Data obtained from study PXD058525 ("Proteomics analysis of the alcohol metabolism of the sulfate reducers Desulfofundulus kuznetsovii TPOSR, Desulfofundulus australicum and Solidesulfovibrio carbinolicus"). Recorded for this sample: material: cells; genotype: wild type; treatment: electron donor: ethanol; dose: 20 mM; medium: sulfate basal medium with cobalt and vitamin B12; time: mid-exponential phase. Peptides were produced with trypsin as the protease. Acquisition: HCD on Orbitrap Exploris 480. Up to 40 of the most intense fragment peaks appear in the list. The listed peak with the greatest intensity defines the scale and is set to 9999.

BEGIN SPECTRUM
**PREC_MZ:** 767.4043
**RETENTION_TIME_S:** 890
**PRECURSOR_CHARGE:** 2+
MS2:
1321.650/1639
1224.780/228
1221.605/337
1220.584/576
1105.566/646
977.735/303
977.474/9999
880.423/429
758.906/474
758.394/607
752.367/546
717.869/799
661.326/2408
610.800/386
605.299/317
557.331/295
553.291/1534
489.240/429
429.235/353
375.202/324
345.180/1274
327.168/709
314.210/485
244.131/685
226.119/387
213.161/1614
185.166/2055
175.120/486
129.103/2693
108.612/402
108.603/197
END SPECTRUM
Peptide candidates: {"VITDKPQFTEAER": 0.99}
Monoisotopic mass: 1532.7835 Da | Precursor mass error: +6.9 ppm | Explained intensity: 86% | Backbone bonds with an ion: 10 of 12 | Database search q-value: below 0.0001 | Protein: 5-oxoprolinase (C3Y92_12945, A0A4P6HN79) | Residues the ladder does not order: T9-E10, A11-E12
Matched peaks:
- 175.120: y1
- 185.166: a2
- 213.161: b2
- 226.119: int PQ
- 244.131: int DK
- 314.210: b3
- 327.168: int TDK-H2O
- 345.180: int TDK
- 375.202: y3
- 429.235: b4
- 489.240: y8^2+
- 553.291: y9^2+
- 557.331: b5
- 605.299: y5
- 610.800: y10^2+
- 661.326: y11^2+
- 717.869: y12^2+
- 752.367: y6
- 758.394: p-H2O^2+
- 880.423: y7
- 977.474: y8
- 1105.566: y9
- 1220.584: y10
- 1321.650: y11